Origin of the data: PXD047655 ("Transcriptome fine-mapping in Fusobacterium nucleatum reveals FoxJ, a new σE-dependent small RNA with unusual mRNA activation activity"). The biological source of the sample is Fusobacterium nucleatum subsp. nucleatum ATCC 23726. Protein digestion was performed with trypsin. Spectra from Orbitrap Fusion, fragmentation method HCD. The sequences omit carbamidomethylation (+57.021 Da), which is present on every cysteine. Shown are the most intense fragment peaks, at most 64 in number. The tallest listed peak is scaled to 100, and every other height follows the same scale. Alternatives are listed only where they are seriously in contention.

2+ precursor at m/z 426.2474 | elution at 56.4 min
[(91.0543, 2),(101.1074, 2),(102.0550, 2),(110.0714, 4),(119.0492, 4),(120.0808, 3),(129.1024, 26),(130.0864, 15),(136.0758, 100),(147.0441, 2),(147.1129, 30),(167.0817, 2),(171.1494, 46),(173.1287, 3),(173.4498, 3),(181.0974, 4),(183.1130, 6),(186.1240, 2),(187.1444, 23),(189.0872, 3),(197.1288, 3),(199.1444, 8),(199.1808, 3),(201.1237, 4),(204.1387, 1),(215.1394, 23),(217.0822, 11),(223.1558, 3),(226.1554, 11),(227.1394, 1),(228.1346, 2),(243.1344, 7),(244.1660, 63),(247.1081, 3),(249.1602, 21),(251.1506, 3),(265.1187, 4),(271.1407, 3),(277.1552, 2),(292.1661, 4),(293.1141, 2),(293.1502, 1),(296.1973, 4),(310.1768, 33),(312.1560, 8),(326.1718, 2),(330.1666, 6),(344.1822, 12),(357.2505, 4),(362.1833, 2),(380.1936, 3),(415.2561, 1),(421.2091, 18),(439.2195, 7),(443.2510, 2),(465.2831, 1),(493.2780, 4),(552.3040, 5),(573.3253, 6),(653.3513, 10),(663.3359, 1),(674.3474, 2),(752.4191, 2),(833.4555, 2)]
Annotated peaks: 147.1129 [y1] | 310.1768 [y2] | 439.2195 [y3] | 552.3040 [y4] | 653.3513 [y5] | 752.4191 [y6] | 199.1444 [b2] | 129.1024 [y1-H2O] | 130.0864 [y1-NH3] | 292.1661 [y2-H2O] | 293.1502 [y2-NH3] | 421.2091 [y3-H2O] | 171.1494 [a2] | 173.1287 [int(VT-CO)] | 183.1130 [int(VT-H2O)] | 187.1444 [int(TL-CO)] | 197.1288 [int(TL-H2O)] | 201.1237 [int(VT)] | 215.1394 [int(TL)] | 243.1344 [int(LE)] | 265.1187 [int(EY-CO)] | 293.1141 [int(EY)] | 326.1718 [int(TLE-H2O)] | 344.1822 [int(TLE)] | 443.2510 [int(VTLE)] | 101.1074 [immonium K] | 102.0550 [immonium E] | 136.0758 [immonium Y]
Candidate sequences:
1. VVTLEYK 0.99
Chemical formula: C40H66N8O12 | Mass error: +0.3 ppm | Explained intensity: 66% | Bonds covered: 6 of 6 | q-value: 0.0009 | Species: Fusobacterium nucleatum | Observed mass: 850.480 Da | Residues whose order the peaks leave open: none